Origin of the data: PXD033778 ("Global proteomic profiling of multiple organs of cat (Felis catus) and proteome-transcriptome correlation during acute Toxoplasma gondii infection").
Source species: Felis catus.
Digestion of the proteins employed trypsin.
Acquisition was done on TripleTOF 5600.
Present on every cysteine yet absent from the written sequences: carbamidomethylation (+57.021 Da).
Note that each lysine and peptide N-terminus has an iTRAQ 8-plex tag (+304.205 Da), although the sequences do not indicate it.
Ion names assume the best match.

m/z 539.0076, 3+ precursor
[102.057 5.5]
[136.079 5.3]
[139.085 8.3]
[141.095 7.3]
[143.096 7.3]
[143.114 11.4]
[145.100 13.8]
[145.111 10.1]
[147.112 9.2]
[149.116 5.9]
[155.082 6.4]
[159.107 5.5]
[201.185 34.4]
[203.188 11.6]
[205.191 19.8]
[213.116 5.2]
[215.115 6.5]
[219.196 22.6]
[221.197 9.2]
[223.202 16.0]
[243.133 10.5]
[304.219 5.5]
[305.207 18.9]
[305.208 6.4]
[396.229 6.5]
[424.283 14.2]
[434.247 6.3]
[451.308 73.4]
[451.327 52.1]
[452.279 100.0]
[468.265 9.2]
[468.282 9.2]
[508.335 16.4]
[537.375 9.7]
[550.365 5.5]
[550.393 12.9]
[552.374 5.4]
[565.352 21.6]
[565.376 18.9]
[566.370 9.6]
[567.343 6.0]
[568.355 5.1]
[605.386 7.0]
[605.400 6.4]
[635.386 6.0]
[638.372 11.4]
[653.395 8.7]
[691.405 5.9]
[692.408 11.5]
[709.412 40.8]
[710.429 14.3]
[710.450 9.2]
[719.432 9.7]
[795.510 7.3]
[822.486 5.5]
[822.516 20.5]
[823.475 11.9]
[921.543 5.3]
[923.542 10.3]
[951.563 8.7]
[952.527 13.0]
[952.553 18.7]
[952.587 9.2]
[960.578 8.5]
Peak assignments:
y(1): 451.327
y(2): 550.393
b(1): 452.279
b(2): 565.376
b(4): 709.412
b(5): 822.516
b(6): 951.563
b(4)-H2O: 691.405
a(1): 424.283
a(2): 537.375
E immonium: 102.057
b(4)-H2O isotope: 692.408
Candidate: FLSGLELVK via the M+1 peak [85%]; alternatively YIQLTQLK [10%]
Another sequence also explains some of the peaks.
Modifications: only the fixed ones | Formula: C62[13C]14H128N16[15N]2O19 | Measured neutral mass: 1614.001 Da (M+1 peak)